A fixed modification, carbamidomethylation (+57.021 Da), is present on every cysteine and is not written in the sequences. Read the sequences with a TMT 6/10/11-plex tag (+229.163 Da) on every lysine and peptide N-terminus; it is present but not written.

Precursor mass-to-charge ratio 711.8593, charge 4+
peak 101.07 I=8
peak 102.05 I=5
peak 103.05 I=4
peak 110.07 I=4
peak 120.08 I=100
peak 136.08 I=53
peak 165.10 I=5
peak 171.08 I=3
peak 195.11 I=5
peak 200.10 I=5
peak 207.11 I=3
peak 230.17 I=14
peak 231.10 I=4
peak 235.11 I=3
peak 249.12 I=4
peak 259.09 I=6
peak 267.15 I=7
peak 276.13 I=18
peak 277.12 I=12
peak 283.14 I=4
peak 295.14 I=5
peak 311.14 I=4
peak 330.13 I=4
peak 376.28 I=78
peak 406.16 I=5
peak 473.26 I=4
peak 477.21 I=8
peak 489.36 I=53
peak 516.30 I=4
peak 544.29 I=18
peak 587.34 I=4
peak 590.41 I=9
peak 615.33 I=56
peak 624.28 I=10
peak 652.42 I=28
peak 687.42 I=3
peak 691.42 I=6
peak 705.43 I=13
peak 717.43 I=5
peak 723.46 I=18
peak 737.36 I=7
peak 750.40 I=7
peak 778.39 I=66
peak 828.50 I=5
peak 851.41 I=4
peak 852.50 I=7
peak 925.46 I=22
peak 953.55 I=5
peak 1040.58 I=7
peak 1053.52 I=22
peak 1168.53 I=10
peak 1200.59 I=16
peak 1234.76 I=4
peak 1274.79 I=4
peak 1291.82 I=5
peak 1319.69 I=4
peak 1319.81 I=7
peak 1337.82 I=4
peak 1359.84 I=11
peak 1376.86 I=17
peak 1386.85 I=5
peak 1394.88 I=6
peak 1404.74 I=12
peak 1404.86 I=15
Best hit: ENAAYFQFFEEAQSTEAYLK
Match probability: 99%
Other possibilities: -
Molecular formula: C126[13C]8H192N26[15N]2O40; Precursor mass error: +0.7 ppm; Intensity explained: 77%; Cleavages seen: 14 of 19; Source protein: Desmoplakin (DSP, P15924)
Fragment matches:
mz,ion
376.28,y1
489.36,y2
652.42,y3
723.46,y4
852.50,y5
953.55,y6
1040.58,y7
473.26,b2
544.29,b3
615.33,b4
778.39,b5
925.46,b6
1053.52,b7
1200.59,b8
516.30,a3
587.34,a4
750.40,a5
200.10,int. AQ
207.11,int. AY-CO
231.10,int. TE
235.11,int. AY
249.12,int. FE-CO
259.09,int. EE
267.15,int. FF-CO
276.13,int. FQ
277.12,int. FE
295.14,int. FF
330.13,int. EEA
406.16,int. FEE
101.07,imm. Q
102.05,imm. E
120.08,imm. F
136.08,imm. Y
230.17,tag ion

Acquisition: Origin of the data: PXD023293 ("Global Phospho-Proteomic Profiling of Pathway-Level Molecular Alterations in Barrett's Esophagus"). Sample from Homo sapiens. Recorded for this sample: material: esophageal biopsy; multiplexed: Barrett's esophagus, paired adjacent normal and non-Barrett's control biopsies. Digest: trypsin. Run on Q Exactive HF-X. Fragment m/z values are singly charged equivalents where a charge could be assigned, and as recorded otherwise.